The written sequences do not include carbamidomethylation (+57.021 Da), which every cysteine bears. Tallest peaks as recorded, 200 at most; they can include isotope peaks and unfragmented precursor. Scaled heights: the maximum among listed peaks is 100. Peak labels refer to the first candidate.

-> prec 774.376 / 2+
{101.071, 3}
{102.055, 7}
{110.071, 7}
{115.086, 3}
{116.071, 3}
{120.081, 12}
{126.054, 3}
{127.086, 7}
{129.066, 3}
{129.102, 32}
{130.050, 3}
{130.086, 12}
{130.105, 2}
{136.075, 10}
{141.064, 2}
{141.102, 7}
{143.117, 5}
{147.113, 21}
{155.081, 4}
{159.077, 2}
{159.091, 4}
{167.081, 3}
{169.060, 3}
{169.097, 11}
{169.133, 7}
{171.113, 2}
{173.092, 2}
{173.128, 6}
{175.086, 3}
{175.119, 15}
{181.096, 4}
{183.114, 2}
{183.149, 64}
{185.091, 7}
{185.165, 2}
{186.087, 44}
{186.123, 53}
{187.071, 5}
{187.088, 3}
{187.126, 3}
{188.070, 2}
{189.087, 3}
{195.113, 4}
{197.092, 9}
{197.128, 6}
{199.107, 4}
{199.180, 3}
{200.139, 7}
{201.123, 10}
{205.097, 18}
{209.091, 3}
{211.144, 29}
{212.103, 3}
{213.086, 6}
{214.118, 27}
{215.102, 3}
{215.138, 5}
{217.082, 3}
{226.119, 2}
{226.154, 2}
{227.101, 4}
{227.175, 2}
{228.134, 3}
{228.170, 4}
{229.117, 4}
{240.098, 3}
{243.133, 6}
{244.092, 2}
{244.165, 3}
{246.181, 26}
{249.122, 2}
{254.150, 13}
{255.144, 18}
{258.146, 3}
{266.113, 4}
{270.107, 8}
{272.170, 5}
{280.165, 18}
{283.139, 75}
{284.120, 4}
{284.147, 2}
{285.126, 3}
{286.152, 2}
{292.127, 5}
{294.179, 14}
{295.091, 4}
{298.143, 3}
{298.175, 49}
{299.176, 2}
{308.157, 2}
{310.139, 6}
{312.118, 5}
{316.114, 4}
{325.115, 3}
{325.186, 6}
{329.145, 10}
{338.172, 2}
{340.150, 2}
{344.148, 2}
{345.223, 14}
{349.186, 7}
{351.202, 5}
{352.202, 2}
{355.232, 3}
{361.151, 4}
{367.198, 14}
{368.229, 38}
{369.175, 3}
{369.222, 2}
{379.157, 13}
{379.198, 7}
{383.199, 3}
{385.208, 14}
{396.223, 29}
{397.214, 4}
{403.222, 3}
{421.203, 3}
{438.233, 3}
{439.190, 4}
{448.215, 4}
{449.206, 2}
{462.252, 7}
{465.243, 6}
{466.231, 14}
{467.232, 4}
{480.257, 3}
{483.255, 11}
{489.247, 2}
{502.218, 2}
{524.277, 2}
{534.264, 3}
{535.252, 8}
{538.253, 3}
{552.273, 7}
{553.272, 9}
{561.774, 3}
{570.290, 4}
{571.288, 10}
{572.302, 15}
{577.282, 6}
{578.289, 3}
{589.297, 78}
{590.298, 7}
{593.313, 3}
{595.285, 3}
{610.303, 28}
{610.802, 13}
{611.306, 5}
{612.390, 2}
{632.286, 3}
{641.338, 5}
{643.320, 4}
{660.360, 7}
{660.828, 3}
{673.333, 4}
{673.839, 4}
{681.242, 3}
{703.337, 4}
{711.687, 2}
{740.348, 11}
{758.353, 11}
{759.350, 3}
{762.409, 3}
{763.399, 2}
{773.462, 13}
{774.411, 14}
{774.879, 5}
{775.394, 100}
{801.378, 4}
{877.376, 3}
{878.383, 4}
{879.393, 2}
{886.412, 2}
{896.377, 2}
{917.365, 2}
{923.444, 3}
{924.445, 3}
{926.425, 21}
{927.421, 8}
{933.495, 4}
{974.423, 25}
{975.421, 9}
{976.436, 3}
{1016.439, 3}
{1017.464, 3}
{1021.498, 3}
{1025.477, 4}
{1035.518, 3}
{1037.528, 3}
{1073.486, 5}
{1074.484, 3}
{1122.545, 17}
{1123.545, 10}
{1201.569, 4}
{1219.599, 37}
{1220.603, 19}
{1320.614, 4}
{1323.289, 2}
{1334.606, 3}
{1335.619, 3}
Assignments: 147.113 y1, 246.181 y2, 462.252 y4, 577.282 y5, 740.348 y6, 926.425 y7, 1122.545 y9, 561.774 y9 2+, 1219.599 y10, 610.303 y10 2+, 214.118 b2, 329.145 b3, 129.102 y1-H2O, 130.086 y1-NH3, 228.170 y2-H2O, 197.092 b2-NH3, 312.118 b3-NH3, 186.123 a2, 294.179 int. PPV, 310.139 int. DPP, 480.257 int. PPVW, 643.320 int. PPVWY, 758.353 int. PPVWYD, 136.075 imm Y, 159.091 imm W, 130.105 y1-H2O M+1, 187.126 a2 M+1, 578.289 y5 M+1, 610.802 y10 2+ M+1, 611.306 y10 2+ M+2, 759.350 int. PPVWYD M+1, 927.421 y7 M+1, 1123.545 y9 M+1, 1220.603 y10 M+1
Proposed sequence: NVDPPVWYDTDVK [0.99]
Modified residues: none
Calculated mass: 1546.7304 Da
Backbone bonds with an ion: 9 of 12
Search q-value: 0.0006
Protein's organism: Homo sapiens
Neutral mass: 1546.737 Da
Residues whose order the peaks leave open: N1-V2, P5-V6, T10-D11

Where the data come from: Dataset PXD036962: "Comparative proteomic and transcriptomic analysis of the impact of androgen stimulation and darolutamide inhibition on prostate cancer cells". The sample under study is from Homo sapiens. The sample: strain: VCaP; material: prostate cancer cell line. Proteins were proteolysed with trypsin. MS instrument: Q Exactive Plus | fragmentation: HCD.